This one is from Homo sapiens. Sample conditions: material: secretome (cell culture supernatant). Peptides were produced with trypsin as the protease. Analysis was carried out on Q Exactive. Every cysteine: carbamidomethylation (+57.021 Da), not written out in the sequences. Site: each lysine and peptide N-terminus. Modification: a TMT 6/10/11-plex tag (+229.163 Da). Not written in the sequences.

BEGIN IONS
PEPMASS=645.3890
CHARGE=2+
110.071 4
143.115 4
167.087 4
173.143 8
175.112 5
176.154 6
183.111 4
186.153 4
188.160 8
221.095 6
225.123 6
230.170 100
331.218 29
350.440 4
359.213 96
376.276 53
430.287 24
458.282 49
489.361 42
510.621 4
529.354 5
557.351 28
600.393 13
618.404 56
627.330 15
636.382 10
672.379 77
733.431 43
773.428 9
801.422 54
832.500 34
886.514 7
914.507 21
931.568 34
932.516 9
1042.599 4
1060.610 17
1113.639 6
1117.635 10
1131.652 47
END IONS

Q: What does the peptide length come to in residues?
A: The peptide is 7 residues long.

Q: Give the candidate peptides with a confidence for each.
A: EVVDELK
Confidence in the match: near certain
Next best: none found

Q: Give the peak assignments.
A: 230.170 [intact tag] | 331.218 [a1] | 359.213 [b1] | 376.276 [y1] | 430.287 [a2] | 458.282 [b2] | 489.361 [y2] | 529.354 [a3] | 557.351 [b3] | 600.393 [y3-H2O] | 618.404 [y3] | 636.382 [parent-H2O^2] | 672.379 [b4] | 733.431 [y4] | 773.428 [a5] | 801.422 [b5] | 832.500 [y5] | 886.514 [a6] | 914.507 [b6] | 931.568 [y6]

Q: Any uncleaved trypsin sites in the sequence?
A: None were missed.

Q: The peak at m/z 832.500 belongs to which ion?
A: The ion y5 accounts for m/z 832.500: the last 5 residues (VDELK), charge 1+.